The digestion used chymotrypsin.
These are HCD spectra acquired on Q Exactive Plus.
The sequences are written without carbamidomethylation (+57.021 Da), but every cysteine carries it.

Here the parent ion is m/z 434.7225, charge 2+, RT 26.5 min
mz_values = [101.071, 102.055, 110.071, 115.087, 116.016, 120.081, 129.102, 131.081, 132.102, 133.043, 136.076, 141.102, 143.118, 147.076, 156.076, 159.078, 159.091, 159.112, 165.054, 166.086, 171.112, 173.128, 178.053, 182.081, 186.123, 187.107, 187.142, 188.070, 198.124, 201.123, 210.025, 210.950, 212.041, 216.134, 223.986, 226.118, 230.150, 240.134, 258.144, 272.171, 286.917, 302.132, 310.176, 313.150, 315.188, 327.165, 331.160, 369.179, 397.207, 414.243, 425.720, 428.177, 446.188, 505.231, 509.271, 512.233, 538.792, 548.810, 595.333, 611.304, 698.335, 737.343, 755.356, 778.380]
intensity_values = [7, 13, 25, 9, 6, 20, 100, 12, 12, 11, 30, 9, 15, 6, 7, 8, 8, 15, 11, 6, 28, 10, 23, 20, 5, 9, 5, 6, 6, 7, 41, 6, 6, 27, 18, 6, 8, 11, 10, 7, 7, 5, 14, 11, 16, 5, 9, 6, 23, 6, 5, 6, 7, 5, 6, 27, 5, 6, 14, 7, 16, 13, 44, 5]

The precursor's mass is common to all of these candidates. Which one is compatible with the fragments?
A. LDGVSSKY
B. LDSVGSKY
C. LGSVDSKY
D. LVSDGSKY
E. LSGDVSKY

Select C (LGSVDSKY).

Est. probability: 99%
Labelled peaks:
136.076  Imm-Y
143.118  a2
171.112  b2
182.081  y1
230.150  a3
240.134  b3-H2O
258.144  b3
302.132  int. SVD
310.176  y2
313.150  int. DSK-H2O
331.160  int. DSK
369.179  y7-H2O++
397.207  y3
425.720  precursor-H2O++
512.233  y4
611.304  y5
698.335  y6
737.343  y7-H2O
755.356  y7